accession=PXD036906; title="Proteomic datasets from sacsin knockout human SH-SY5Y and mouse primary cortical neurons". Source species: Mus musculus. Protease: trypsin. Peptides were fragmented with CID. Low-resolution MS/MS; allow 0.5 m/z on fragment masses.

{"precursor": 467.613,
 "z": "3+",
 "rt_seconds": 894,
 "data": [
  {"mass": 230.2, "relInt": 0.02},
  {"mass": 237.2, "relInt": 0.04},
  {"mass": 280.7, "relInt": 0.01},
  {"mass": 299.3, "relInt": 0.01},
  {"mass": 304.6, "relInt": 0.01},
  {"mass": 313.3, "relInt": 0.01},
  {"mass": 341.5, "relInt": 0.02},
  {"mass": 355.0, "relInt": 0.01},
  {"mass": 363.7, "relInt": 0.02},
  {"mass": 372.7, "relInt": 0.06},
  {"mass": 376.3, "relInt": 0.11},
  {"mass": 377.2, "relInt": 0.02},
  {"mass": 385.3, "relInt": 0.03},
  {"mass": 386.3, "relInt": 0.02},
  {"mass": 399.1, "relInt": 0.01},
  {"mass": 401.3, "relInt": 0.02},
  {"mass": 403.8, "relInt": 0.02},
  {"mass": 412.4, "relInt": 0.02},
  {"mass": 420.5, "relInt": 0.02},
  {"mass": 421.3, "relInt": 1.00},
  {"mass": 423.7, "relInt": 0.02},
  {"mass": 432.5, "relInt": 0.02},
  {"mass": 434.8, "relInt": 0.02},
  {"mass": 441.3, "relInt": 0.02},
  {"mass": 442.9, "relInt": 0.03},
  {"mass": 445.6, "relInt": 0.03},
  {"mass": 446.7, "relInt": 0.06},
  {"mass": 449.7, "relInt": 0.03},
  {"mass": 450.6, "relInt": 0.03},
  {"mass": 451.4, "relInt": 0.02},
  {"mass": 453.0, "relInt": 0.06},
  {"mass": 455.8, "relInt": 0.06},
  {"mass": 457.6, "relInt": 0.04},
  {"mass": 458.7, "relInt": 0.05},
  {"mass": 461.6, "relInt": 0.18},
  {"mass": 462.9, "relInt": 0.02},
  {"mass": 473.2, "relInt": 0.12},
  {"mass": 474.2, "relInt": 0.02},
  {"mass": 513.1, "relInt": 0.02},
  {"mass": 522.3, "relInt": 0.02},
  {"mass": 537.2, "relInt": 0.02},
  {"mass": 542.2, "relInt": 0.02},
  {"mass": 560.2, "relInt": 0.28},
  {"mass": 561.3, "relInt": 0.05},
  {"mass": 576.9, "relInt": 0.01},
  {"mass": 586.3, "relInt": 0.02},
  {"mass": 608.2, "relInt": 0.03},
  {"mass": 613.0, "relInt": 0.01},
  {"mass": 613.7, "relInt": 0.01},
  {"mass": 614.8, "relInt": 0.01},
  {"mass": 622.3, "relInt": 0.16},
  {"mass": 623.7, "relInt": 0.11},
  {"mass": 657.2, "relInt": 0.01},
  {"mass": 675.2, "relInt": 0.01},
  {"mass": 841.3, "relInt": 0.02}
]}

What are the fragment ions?
376.3 is y1 | 473.2 is y2 | 237.2 is y2^2 | 560.2 is y3 | 363.7 is b5^2 | 421.3 is b6^2 | 513.1 is b8^2 | 461.6 is prec-18^3 | 377.2 is y1 isotope | 474.2 is y2 isotope | 561.3 is y3 isotope

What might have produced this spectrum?
(+229.16)-RPAATDSPK(+229.16), probability 99%

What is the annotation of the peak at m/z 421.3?
m/z 421.3 represents b6^2, namely the first 6 residues (RPAATD), charge 2+.

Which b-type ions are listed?
b5, b6 and b8.

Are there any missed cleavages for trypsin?
No, none.

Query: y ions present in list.
y1, y2 and y3.